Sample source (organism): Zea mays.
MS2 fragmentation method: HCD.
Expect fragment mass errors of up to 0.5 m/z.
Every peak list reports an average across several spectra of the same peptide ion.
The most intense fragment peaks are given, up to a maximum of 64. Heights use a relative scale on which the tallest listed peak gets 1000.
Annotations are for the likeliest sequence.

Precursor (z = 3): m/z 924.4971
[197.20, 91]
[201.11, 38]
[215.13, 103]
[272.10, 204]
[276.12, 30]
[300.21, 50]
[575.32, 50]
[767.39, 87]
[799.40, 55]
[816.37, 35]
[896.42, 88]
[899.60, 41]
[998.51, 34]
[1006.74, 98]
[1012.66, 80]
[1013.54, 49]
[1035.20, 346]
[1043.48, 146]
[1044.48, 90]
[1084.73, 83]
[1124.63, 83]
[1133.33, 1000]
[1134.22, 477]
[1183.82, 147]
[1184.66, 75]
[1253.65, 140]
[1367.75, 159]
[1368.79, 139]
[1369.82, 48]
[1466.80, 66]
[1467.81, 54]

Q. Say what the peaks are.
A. 201.11 y3^2+, 272.10 y2, 276.12 b2-NH3, 767.39 y7, 799.40 b15-H2O^2+, 896.42 y8, 1006.74 y18^2+, 1035.20 y19^2+, 1043.48 y9, 1044.48 y9 13C, 1084.73 y20^2+, 1133.33 y21^2+, 1183.82 y22^2+, 1253.65 y11, 1367.75 y12, 1368.79 y12 13C, 1466.80 y13, 1467.81 y13 13C

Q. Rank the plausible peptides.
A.
1) EYLTPVGPTPLHVNPIFEIGPVEPR | high, 99%

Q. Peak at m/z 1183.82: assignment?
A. m/z 1183.82 represents y22^2+, namely the last 22 residues (TPVGPTPLHVNPIFEIGPVEPR), charge 2+.

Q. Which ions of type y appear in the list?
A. y2, y3, y7, y8, y9, y11, y12, y13, y18, y19, y20, y21 and y22.